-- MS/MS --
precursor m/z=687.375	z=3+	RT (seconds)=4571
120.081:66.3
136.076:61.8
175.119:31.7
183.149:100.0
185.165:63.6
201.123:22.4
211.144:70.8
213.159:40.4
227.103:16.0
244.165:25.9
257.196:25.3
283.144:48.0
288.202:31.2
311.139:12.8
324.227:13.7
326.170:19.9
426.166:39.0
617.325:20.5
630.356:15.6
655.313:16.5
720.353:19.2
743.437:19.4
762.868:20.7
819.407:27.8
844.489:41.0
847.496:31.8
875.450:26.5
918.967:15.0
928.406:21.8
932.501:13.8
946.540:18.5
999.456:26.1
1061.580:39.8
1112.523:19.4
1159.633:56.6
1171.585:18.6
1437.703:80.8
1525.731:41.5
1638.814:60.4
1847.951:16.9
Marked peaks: 175.119 = y1 +R; 655.313 = y5; 928.406 = y8 +TGD; 999.456 = y9 +A; 1112.523 = y10 +L; 1437.703 = y13 +PEV; 762.868 = y14 2+ +S; 819.407 = y15 2+ +I; 1847.951 = y17 +PI; 213.159 = b2 +LV; 185.165 = a2; 324.227 = PII internal; 326.170 = PEV internal
Possible peptides:
#1 LVPIISPEVLATGDHDLDR (99%)
Explained intensity: 29%; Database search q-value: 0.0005; Measured neutral mass: 2059.103 Da; Residues whose order the peaks leave open: L1-V2, P3-I4, P7-V9, T12-D14, H15-D18

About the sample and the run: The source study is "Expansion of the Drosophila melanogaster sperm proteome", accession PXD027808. Organism of origin: Drosophila melanogaster. Recorded for this sample: strain: w1118; material: sperm from seminal vesicles; time: 7 days old; medium: cornmeal medium. The peptides come from proteins digested with trypsin. Data acquired on Q Exactive.